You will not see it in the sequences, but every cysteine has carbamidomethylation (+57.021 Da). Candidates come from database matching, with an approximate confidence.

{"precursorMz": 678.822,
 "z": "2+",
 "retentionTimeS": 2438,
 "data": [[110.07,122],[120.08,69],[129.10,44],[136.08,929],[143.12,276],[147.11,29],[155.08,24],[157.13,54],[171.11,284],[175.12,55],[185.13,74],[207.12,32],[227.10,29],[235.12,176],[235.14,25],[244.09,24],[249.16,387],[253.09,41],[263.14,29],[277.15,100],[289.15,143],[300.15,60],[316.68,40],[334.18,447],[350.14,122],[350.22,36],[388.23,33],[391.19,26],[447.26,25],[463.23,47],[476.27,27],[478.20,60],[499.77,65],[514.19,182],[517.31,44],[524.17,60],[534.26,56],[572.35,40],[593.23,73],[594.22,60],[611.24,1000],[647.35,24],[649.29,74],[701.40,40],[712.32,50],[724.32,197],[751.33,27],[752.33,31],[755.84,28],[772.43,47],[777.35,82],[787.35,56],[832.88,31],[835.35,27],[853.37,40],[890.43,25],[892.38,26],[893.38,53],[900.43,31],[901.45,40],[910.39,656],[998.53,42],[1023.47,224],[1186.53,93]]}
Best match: AVYLGELPHDQD - 99%
PTMs: none; Formula: C60H89N15O21; Share of listed intensity explained: 78%; Bond coverage: 7 of 11; Protein: UDP-glucose:glycoprotein glucosyltransferase 1 (UGGT1, Q9NYU2); Protein's organism: Homo sapiens; Observed mass: 1355.629 Da; Residues the ladder does not order: A1-V2, H9-D12
Assignments:
mz,ion
514.19,y4
611.24,y5
724.32,y6
853.37,y7
910.39,y8
1023.47,y9
1186.53,y10
171.11,b2
334.18,b3
447.26,b4
244.09,y2-H2O
593.23,y5-H2O
594.22,y5-NH3
835.35,y7-H2O
892.38,y8-H2O
143.12,a2
207.12,int. PH-CO
235.12,int. PH
235.14,int. VY-CO
249.16,int. YL-CO
253.09,int. HD
263.14,int. VY
277.15,int. YL
300.15,int. LGE
350.14,int. PHD
463.23,int. LPHD
478.20,int. PHDQ
110.07,immonium H
136.08,immonium Y

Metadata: Organism of origin: Homo sapiens. The technique used to fragment the peptides was HCD.